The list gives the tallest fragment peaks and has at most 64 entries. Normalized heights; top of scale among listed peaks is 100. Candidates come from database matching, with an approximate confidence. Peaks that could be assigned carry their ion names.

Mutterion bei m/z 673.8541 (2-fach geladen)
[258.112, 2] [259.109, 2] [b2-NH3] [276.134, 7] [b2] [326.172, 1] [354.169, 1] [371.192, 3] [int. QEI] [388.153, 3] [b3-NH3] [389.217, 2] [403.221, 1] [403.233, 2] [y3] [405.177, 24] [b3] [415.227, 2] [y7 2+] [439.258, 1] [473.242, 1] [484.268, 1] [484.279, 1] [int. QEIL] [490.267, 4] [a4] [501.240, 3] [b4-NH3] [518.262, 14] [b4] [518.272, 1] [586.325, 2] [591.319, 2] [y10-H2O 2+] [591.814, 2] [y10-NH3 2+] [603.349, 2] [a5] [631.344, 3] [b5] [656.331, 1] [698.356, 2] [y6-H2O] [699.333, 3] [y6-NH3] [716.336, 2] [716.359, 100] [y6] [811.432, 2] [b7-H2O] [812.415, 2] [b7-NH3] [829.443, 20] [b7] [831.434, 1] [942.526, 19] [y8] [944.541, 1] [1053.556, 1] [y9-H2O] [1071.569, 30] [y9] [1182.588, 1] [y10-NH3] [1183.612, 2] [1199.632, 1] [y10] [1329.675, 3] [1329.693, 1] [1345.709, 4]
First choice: FQEILPTDIDR, probability 0.99
PTMs: none
Chemical formula: C60H95N15O20
Monoisotopic mass: 1345.6878 Da
Backbone bonds with an ion: 7 of 10
Organism: Chryseobacterium nematophagum

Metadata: The sample was taken from Chryseobacterium nematophagum. Protease used: trypsin. The instrument in this experiment was timsTOF HT.